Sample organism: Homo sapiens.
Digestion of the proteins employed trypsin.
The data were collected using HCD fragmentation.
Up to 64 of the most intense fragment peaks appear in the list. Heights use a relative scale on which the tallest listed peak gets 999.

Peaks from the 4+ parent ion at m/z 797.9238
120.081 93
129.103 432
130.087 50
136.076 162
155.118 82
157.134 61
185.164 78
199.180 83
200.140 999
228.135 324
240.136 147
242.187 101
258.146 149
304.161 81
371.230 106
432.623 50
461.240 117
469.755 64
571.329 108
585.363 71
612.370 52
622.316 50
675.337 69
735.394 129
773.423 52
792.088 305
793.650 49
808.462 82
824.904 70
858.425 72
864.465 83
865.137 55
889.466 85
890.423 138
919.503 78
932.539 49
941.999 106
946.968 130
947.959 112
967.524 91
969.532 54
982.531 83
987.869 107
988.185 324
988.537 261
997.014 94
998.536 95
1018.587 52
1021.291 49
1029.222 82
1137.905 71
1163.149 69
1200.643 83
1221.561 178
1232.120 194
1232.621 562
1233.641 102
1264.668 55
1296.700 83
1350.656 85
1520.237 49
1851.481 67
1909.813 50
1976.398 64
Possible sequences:
1) NLGSLLKPGGFLVIMDALKSSYYM(ox)IGEQK	fairly high
Modified residues: oxidation on M24 | Elemental formula: C145H234N34O42S2 | Precursor mass error: -0.0 ppm | Share of listed intensity explained: 44% | Cleavages seen: 9 of 28 | Protein: Nicotinamide N-methyltransferase (NNMT, P40261) | Residues: 182-210 | Taxon: Homo sapiens | Precursor neutral mass: 3187.666 Da
Peak identities:
- a2, 200.140
- y1-H2O, 129.103
- b2, 228.135
- y22^2, 1232.120
- y10, 1221.561
- immonium Y, 136.076
- y2-NH3, 258.146
- y15^2, 890.423
- y16^2, 946.968
- y4, 461.240
- int PGGFLV, 571.329
- y27^3, 987.869
- int LGSL, 371.230
- immonium F, 120.081
- y23^3, 864.465
- y15-CH4SO^2, 858.425
- y14^2, 824.904
- y11^2, 675.337
- y1-NH3, 130.087